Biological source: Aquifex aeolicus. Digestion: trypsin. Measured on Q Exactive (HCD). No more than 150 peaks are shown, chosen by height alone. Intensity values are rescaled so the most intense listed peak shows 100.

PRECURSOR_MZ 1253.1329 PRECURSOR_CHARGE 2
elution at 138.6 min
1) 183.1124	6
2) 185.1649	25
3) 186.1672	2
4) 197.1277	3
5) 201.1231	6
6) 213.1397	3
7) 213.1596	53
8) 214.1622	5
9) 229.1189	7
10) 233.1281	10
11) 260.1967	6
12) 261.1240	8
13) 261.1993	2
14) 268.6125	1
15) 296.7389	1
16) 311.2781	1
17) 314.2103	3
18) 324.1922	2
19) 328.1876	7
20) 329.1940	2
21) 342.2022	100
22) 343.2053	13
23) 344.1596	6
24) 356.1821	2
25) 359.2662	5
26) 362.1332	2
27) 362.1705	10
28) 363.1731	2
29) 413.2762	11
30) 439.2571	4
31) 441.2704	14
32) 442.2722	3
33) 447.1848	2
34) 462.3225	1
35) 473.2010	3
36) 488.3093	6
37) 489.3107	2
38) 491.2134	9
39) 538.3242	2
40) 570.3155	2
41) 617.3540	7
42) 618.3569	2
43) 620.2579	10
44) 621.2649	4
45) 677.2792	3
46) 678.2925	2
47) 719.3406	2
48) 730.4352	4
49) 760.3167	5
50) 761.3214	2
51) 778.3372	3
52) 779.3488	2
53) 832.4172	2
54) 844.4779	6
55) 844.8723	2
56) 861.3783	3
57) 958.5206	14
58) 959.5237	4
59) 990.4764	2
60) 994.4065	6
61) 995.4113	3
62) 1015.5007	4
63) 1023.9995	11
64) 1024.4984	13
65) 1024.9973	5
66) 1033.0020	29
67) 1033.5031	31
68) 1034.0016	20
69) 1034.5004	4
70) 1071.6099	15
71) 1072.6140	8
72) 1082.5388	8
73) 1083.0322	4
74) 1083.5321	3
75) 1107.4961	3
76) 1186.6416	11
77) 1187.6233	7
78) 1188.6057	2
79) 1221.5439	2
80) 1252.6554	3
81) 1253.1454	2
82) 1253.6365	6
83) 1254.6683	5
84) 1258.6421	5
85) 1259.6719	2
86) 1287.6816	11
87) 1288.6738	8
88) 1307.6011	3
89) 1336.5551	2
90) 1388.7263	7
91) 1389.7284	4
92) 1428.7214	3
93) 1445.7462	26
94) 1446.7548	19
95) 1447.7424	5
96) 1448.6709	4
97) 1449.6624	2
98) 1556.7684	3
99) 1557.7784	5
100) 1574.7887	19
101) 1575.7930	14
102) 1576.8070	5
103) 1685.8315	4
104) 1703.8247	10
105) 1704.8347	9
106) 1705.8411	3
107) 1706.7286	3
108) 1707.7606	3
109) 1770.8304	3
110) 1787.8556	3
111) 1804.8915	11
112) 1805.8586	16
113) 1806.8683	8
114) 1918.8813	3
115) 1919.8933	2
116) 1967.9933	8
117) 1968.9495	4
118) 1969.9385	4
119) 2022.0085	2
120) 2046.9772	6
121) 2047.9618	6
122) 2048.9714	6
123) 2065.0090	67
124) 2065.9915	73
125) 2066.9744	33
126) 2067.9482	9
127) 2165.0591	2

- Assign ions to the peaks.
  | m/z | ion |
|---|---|
| 260.1967 | y2 |
| 359.2662 | y3 |
| 488.3093 | y4 |
| 617.3540 | y5 |
| 730.4352 | y6 |
| 844.4779 | y7 |
| 958.5206 | y8 |
| 1071.6099 | y9 |
| 1186.6416 | y10 |
| 1287.6816 | y11 |
| 1388.7263 | y12 |
| 1445.7462 | y13 |
| 1574.7887 | y14 |
| 1703.8247 | y15 |
| 1804.8915 | y16 |
| 2065.0090 | y18 |
| 1033.0020 | y18^2 |
| 1082.5388 | y19^2 |
| 213.1596 | b2 |
| 342.2022 | b3 |
| 441.2704 | b4 |
| 538.3242 | b5 |
| 1428.7214 | y13-17 |
| 1556.7684 | y14-18 |
| 1557.7784 | y14-17 |
| 1685.8315 | y15-18 |
| 1787.8556 | y16-17 |
| 2046.9772 | y18-18 |
| 1023.9995 | y18-18^2 |
| 324.1922 | b3-18 |
| 185.1649 | a2 |
| 314.2103 | a3 |
| 413.2762 | a4 |
| 197.1277 | internal-VP |
| 201.1231 | internal-VE-28 |
| 229.1189 | internal-VE |
| 233.1281 | internal-PY-28 |
| 261.1240 | internal-PY |
| 328.1876 | internal-VEV |
| 344.1596 | internal-PYT-18 |
| 362.1705 | internal-PYT |
| 491.2134 | internal-PYTE |
| 620.2579 | internal-PYTEE |
| 677.2792 | internal-PYTEEG |
| 186.1672 | a2 M+1 |
| 214.1622 | b2 M+1 |
| 261.1993 | y2 M+1 |
| 329.1940 | internal-VEV M+1 |
| 343.2053 | b3 M+1 |
| 363.1731 | internal-PYT M+1 |
| 442.2722 | b4 M+1 |
| 489.3107 | y4 M+1 |
| 618.3569 | y5 M+1 |
| 621.2649 | internal-PYTEE M+1 |
| 959.5237 | y8 M+1 |
| 1024.4984 | y18-18^2 M+1 |
| 1024.9973 | y18-18^2 M+2 |
| 1033.5031 | y18^2 M+1 |
| 1034.0016 | y18^2 M+2 |
| 1034.5004 | y18^2 M+3 |
| 1072.6140 | y9 M+1 |
| 1083.0322 | y19^2 M+1 |
| 1083.5321 | y19^2 M+2 |
| 1288.6738 | y11 M+1 |
| 1389.7284 | y12 M+1 |
| 1446.7548 | y13 M+1 |
| 1575.7930 | y14 M+1 |
| 1576.8070 | y14 M+2 |
| 1704.8347 | y15 M+1 |
| 1705.8411 | y15 M+2 |

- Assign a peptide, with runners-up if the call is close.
  IVEVPYTEEGTTDLNNLEEVLK (firm)

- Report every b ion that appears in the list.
  b2, b3, b4 and b5.

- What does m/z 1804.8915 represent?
  m/z 1804.8915 = y16; the last 16 residues (TEEGTTDLNNLEEVLK), charge 1+.